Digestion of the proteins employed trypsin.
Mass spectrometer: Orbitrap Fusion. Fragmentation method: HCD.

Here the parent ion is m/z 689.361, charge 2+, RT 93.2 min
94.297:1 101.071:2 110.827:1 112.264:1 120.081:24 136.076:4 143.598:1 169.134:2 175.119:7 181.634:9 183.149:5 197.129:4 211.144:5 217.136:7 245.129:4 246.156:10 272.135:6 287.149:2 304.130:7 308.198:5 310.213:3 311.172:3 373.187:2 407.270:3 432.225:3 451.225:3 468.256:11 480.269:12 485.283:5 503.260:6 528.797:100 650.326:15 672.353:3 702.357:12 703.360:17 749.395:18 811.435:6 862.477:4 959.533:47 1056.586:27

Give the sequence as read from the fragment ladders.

The precursor sits at m/z 689.361 with charge 2+, so the neutral mass is 1376.707 Da.

y ions in order from the C-terminus, measured from water plus a proton (19.018):
y1 175.119: +156.101 = R
y2 246.156: +71.037 = A
y? 432.225: +186.069 = perhaps W, or A + D, or E + G (order unknown)
y? 503.260: +71.035 = A
y? 650.326: +147.066 = F
y? 749.395: +99.069 = V
y? 862.477: +113.082 = L/I
y? 959.533: +97.056 = P
y? 1056.586: +97.053 = P
Whole peptide (MH+) minus the last y ion: 321.13 = a stretch that the mass alone does not identify

Reading, N- to C-terminus: [321.13 Da]PPLVFA[186.069 Da]AR (unresolved stretches are given as masses). Each L may be isoleucine.

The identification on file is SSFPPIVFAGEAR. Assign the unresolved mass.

321.13 Da is SSF, whose residues add up to 321.132.
186.069 Da is GE, whose residues add up to 186.064.
Its calculated mass is 1376.709 Da, and the precursor gives 1376.707.

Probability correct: 99%
Interpreted peaks: 120.081 immonium F, 175.119 y1+, 183.149 internal PI-CO, 211.144 internal PI, 245.129 internal FP, 246.156 y2+, 304.130 b3-H2O+, 308.198 internal PPI, 310.213 internal PIV, 432.225 y4+, 480.269 y9++, 503.260 y5+, 528.797 y10++, 650.326 y6+, 749.395 y7+, 862.477 y8+, 959.533 y9+, 1056.586 y10+